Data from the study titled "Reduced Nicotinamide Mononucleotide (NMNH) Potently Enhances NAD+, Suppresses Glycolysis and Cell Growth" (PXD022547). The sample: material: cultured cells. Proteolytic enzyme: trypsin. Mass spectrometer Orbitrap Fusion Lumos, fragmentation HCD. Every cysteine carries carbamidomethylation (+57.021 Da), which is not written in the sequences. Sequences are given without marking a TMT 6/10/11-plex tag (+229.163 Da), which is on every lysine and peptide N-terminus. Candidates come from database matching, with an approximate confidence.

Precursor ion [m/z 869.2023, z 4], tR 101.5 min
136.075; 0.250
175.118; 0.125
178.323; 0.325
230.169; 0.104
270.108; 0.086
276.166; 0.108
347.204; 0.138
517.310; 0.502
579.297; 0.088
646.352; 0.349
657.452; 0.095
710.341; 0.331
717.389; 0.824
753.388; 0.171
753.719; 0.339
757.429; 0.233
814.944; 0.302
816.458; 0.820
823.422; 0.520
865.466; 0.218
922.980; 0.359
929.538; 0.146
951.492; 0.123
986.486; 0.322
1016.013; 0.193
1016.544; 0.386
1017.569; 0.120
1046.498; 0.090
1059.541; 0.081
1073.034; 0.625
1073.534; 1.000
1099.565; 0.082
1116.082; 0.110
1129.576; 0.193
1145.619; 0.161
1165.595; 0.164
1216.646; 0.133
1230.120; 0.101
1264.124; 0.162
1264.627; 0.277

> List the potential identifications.
#1 EYGMIYLGKDTN(deam)GENIAESLVAEGLATR	98%

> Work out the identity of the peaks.
Imm-Y (136.08) | y1 (175.12) | intact tag (230.17) | y2 (276.17) | y3 (347.20) | y5 (517.31) | b3 (579.30) | y6 (646.35) | b4 (710.34) | y7 (717.39) | b9(2+) (757.43) | b10(2+) (814.94) | y8 (816.46) | b5 (823.42) | b11(2+) (865.47) | b12(2+) (922.98) | y9 (929.54) | b13(2+) (951.49) | b6 (986.49) | b14(2+) (1016.01) | b15(2+) (1073.03) | b15(2+) 13C (1073.53) | b7 (1099.57) | b16(2+) (1129.58) | y11 (1145.62) | y12 (1216.65) | b19-H2O(2+) (1264.12) | b19-NH3(2+) (1264.63)

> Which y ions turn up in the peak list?
y1, y2, y3, y5, y6, y7, y8, y9, y11 and y12.

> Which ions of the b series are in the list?
b3, b4, b5, b6, b7, b9, b10, b11, b12, b13, b14, b15 and b16.